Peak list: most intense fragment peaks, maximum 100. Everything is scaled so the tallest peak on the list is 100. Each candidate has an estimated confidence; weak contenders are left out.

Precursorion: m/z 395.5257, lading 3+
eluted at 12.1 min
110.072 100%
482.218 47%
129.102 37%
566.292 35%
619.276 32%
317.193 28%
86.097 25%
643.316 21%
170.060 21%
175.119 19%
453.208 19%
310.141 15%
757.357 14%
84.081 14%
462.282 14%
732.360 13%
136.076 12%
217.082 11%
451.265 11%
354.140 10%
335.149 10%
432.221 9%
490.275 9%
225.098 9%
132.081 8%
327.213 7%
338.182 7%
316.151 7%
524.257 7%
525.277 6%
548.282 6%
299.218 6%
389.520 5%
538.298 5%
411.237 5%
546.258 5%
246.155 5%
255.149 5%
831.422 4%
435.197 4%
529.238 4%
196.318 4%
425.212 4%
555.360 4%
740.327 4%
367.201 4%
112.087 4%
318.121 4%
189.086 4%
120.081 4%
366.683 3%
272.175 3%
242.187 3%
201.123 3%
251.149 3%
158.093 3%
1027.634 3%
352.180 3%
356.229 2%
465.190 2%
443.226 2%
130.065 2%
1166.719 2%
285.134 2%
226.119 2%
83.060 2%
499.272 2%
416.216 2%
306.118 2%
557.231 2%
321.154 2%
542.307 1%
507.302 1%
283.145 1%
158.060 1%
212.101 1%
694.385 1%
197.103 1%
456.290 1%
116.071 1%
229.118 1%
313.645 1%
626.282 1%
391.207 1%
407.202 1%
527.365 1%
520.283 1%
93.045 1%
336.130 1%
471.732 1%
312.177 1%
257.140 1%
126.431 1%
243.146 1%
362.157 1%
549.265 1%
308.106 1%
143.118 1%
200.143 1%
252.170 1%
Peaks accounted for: 175.12 = y1 +R, 335.15 = y2 +C[+57.0215], 482.22 = y3 +F, 619.28 = y4 +H, 310.14 = y4(2+), 732.36 = y5 +L, 366.68 = y5(2+), 831.42 = y6 +V, 416.22 = y6(2+), 524.26 = y8(2+) +SE, 225.10 = b2 +HS, 354.14 = b3 +E, 453.21 = b4 +V, 566.29 = b5 +L, 352.18 = b6(2+) +H, 158.09 = y1-NH3, 318.12 = y2-NH3, 465.19 = y3-NH3, 471.73 = y7-H2O(2+), 336.13 = b3-H2O, 435.20 = b4-H2O, 548.28 = b5-H2O, 197.10 = a2, 425.21 = a4, 538.30 = a5, 389.52 = precursor-H2O(3+), 189.09 = int. SE-CO, 201.12 = int. EV-CO, 217.08 = int. SE, 229.12 = int. EV, 251.15 = int. LH, 257.14 = int. HF-CO, 285.13 = int. HF, 308.11 = int. FC[+57.0215], 316.15 = int. SEV, 86.10 = Imm-L/I, 110.07 = Imm-H, 112.09 = Imm-R-NH3, 120.08 = Imm-F
Proposed peptide: HSEVLHFC[+57.0215]R
Confidence in the match: 99%
Mods: carbamidomethylation on C8; Calculated monoisotopic mass: 1183.5557 Da; Precursor error: -0.3 ppm; Intensity explained: 57%; Bonds covered: 8 of 8; From protein: RHO1 protein (SMACR_06239, A0A8S8ZPP4); Protein positions: 101-109; Stretches of unproven order: none

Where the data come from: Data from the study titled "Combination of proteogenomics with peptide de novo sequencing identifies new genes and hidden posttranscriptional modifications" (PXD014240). The sample derives from Sordaria macrospora. The sample: strain: R19027 (wild type); genotype: wild type; genome: PRJNA391581; material: mycelium; time: 7 days; medium: BMM liquid medium; method: trypsin digestion, pH 8. The sample was digested using trypsin.